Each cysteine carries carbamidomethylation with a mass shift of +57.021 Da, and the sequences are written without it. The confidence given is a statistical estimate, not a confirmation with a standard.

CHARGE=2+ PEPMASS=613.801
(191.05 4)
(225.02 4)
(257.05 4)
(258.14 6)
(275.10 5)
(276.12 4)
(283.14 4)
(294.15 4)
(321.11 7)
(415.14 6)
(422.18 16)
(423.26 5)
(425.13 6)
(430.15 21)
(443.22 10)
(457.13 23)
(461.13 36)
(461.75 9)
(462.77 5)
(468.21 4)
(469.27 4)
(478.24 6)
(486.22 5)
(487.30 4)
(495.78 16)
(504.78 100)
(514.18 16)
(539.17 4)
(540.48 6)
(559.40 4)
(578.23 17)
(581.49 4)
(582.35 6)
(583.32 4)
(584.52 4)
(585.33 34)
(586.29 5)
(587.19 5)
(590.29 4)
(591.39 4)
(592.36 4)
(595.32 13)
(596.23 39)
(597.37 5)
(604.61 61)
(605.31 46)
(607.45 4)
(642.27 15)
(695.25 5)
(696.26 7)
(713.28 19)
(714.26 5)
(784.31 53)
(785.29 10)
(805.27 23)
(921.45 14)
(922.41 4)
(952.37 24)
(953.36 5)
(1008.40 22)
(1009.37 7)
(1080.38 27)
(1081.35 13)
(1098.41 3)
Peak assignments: 275.10: y2 +QK; 422.18: y3 +F; 585.33: y4 +Y; 713.28: y5 +Q; 784.31: y6 +A; 921.45: y7 +H; 461.13: y7++; 1008.40: y8 +S; 504.78: y8++; 578.23: y9++ +F; 443.22: b4; 514.18: b5 +A; 642.27: b6 +Q; 805.27: b7 +Y; 952.37: b8 +F; 1080.38: b9 +Q; 257.05: y2-H2O; 695.25: y5-H2O; 696.26: y5-NH3; 495.78: y8-H2O++; 425.13: b4-H2O; 191.05: a2; 415.14: a4; 486.22: a5; 604.61: parent-H2O++; 423.26: y3 isotope; 586.29: y4 isotope; 714.26: y5 isotope; 785.29: y6 isotope; 922.41: y7 isotope; 953.36: b8 isotope; 1009.37: y8 isotope; 1081.35: b9 isotope
Putative peptide: AFSHAQYFQK
Est. probability: 99%
Matched intensity: 70%
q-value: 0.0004

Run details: Recorded for this sample: run type: standard; material: synthetic tryptic peptide pool. Measured on Orbitrap Fusion ETD (CID). Fragment masses are of low resolution, good to about 0.5 m/z. The sample consists of synthetic peptides.